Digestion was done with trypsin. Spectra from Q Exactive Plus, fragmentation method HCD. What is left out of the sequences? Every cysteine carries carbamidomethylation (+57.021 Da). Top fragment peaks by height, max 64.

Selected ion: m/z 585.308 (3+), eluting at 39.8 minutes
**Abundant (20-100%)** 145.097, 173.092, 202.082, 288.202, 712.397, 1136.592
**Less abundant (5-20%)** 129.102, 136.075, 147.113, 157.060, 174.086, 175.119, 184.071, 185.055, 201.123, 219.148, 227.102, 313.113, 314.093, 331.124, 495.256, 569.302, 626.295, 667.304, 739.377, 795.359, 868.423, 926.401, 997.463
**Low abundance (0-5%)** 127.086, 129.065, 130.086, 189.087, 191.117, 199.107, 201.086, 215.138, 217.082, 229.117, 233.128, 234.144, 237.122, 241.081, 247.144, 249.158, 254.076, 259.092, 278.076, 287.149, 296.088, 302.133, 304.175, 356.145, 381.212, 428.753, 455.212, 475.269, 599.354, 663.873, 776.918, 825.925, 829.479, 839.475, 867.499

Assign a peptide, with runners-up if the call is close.
NSEPEEVIPSRLDIR
Chance of being right: 99%

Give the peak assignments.
  174.086 a2
  175.119 y1
  184.071 b2-H2O
  185.055 b2-NH3
  189.087 internal SE-CO
  199.107 internal EP-CO
  201.123 internal EV-CO
  202.082 b2
  217.082 internal SE
  227.102 internal EP
  229.117 internal EV
  241.081 internal EE-H2O
  259.092 internal EE
  288.202 y2
  313.113 b3-H2O
  331.124 b3
  356.145 internal EPE
  428.753 y7(2+)
  455.212 internal PEEV
  475.269 y12(3+)
  569.302 internal PSRLD
  599.354 y10(2+)
  663.873 y11(2+)
  712.397 y12(2+)
  776.918 y13(2+)
  839.475 y7-NH3